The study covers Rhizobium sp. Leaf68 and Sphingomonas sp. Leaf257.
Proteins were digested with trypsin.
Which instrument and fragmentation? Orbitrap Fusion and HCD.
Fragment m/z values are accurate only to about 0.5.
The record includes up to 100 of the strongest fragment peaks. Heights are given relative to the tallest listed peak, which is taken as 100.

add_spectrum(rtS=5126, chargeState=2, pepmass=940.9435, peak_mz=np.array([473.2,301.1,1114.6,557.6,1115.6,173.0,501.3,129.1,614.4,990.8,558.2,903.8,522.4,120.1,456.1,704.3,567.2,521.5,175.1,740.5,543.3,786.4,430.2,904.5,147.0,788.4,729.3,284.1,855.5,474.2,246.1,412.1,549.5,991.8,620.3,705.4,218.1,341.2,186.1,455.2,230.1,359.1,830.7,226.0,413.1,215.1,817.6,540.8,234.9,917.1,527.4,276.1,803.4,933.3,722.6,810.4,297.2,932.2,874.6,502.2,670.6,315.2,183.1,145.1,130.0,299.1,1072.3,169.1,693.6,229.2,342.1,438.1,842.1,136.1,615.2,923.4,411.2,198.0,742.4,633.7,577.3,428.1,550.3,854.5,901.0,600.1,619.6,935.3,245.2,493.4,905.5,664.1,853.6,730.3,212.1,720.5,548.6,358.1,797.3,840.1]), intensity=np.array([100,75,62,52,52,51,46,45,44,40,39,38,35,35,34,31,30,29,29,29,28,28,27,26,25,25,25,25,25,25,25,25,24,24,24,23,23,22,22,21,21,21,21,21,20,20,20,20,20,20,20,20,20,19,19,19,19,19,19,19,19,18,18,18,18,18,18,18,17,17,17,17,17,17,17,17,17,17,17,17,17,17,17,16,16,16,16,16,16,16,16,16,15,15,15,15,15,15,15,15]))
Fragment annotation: 147.0: y1; 276.1: y2; 567.2: y4; 704.3: y5; 803.4: y6; 904.5: y7; 1114.6: y9; 558.2: y9^2; 173.0: b1; 230.1: b2; 358.1: b3; 473.2: b4; 620.3: b5; 129.1: y1-18; 212.1: b2-18; 341.2: b3-17; 455.2: b4-18; 456.1: b4-17; 145.1: a1; 932.2: p-18^2; 120.1: immonium F; 136.1: immonium Y; 474.2: b4 M+1; 905.5: y7 M+1; 1115.6: y9 M+1
Best match: [+43.0058]-EGQDFFPLTVHYQEK
Confidence: strong, 90%
Mods: carbamylation on the N-terminus
Chemical formula: C86H121N21O27
Calculated monoisotopic mass: 1879.8741 Da
Error: -0.9 ppm
Neutral mass: 1879.872 Da
Residues the ladder does not order: P7-L8, Y12-Q13